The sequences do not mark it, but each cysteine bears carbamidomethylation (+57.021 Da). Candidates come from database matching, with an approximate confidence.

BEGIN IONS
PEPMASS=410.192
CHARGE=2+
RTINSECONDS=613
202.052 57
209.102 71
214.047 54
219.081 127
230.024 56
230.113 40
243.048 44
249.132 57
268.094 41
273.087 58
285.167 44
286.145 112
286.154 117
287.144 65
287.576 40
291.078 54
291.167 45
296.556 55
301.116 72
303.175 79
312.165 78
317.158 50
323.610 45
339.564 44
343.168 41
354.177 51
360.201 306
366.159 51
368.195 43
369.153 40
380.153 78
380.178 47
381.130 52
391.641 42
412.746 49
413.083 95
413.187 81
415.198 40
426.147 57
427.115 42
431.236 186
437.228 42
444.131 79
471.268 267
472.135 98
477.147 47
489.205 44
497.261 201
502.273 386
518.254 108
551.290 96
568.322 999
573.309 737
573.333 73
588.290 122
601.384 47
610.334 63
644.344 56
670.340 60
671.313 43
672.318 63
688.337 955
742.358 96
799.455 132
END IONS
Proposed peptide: MDAAQQR
Assignment confidence: 99%
PTMs: none
Calculated mass: 818.3705 Da
Explained intensity: 35%
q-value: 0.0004
Organism: Caulobacter vibrioides
Assignments:
219.08  a2
285.17  y2-H2O
286.15  y2-NH3
303.18  y2
431.24  y3
502.27  y4
573.31  y5
671.31  y6-NH3
688.34  y6

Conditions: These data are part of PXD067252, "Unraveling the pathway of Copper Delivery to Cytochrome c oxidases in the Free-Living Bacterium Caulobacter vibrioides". The origin of the sample is Caulobacter vibrioides NA1000. Conditions of this sample: strain: NA1000; material: whole cells. Proteins were cut into peptides with trypsin. The instrument used was timsTOF Pro.